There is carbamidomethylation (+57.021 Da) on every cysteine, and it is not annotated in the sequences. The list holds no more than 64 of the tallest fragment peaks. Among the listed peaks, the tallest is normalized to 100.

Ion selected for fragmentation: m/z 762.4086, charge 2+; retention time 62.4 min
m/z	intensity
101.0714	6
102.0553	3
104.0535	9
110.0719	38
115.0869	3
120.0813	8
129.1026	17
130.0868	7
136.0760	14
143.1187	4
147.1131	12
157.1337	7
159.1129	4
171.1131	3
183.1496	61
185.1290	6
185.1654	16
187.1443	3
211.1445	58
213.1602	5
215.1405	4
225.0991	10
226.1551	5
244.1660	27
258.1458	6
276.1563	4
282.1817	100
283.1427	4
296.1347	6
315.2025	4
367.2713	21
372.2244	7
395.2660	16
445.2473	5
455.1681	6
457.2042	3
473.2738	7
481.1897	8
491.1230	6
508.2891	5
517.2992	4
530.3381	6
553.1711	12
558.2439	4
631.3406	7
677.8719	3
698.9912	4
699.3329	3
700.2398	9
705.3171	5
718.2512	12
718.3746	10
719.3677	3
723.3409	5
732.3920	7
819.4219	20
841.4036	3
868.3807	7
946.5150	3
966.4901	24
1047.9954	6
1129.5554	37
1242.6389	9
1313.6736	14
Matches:
#1 PLAIYFTSGTTGAPK, probability 0.99
Chemical formula: C71H110N16O21
Calculated monoisotopic mass: 1522.8031 Da
Precursor error: -0.3 ppm
Source protein: Acyl-coenzyme A synthetase ACSM5, mitochondrial (ACSM5, Q6NUN0)
Residues: 224-238
Species: Homo sapiens
Observed mass: 1522.803 Da
What each peak is: b3 282.18, a2 183.15, b2 211.14, y11 1129.56, y2 244.17, y10 966.49, a4 367.27, y9 819.42, y1-H2O 129.10, b4 395.27, y13 1313.67, immonium Y 136.08, y1 147.11, y8 718.37, y12 1242.64, immonium F 120.08, internal-LA-CO 157.13, y5 473.27, y1-NH3 130.09, y4 372.22, y7 631.34, internal-LA 185.13, y2-H2O 226.16, y3 315.20

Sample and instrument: Sample species: Homo sapiens. The sample: material: liver tissue; method: LC-MS/MS, Q Exactive HF. MS2 fragmentation method: HCD.